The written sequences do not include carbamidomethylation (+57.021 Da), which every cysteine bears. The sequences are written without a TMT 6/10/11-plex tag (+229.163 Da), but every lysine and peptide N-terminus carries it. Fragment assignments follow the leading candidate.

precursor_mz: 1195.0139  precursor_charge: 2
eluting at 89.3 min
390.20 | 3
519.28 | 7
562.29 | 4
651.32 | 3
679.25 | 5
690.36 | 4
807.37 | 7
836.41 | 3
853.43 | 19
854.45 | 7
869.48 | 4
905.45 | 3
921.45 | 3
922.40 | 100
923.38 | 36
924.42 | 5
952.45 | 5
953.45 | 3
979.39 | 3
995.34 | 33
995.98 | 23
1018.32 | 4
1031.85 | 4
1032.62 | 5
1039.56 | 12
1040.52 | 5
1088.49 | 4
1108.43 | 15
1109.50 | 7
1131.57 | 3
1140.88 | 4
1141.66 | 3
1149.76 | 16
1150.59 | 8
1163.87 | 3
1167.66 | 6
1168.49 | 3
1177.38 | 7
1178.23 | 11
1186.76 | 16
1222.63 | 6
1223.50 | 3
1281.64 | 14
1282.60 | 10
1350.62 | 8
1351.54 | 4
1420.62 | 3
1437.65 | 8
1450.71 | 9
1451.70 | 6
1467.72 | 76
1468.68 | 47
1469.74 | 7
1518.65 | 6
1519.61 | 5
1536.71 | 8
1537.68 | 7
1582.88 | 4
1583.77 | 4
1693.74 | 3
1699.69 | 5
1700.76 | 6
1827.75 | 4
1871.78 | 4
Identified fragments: y4 = 562.29, y5 +Q = 690.36, y6 +Y = 853.43, y7 +V = 952.45, y8 +S = 1039.56, y9 +Q = 1167.66, y10 +N = 1281.64, y12 +GE = 1467.72, y13 +D = 1582.88, b1 +C = 390.20, b2 +E = 519.28, b3 +C = 679.25, b4 +Q = 807.37, b5 +D = 922.40, b6 +G = 979.39, b7 +E = 1108.43, b8 +N = 1222.63, b9 +Q = 1350.62, b10 +S = 1437.65, b11 +V = 1536.71, b12 +Y = 1699.69, b13 +Q = 1827.75, y6-NH3 = 836.41, y12-NH3 = 1450.71, y14-NH3 = 1693.74, b5-NH3 = 905.45, b10-NH3 = 1420.62, b11-H2O = 1518.65, a3 = 651.32, precursor-NH3^2 = 1186.76, y6+i = 854.45, b5+i = 923.38, y7+i = 953.45, y8+i = 1040.52, b7+i = 1109.50, y9+i = 1168.49, b8+i = 1223.50, y10+i = 1282.60, b9+i = 1351.54, y12-NH3+i = 1451.70, y12+i = 1468.68, b11+i = 1537.68, y13+i = 1583.77, b12+i = 1700.76
Peptide call: CECQDGENQSVYQNLCR
Match confidence: 99%
Formula: C91[13C]4H150N29[15N]O36S3 | Theoretical neutral mass: 2388.0096 Da | Bonds covered: 13 of 16 | From protein: Integrin beta-5 (ITGB5, P18084) | Protein positions: 498-514

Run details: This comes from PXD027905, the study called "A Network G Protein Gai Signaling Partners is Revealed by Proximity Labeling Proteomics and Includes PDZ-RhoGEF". The sample was obtained from Homo sapiens. For digestion, trypsin was used. The measurements used Orbitrap Fusion as the mass spectrometer and CID for fragmentation. Fragment tolerance: 0.5 m/z.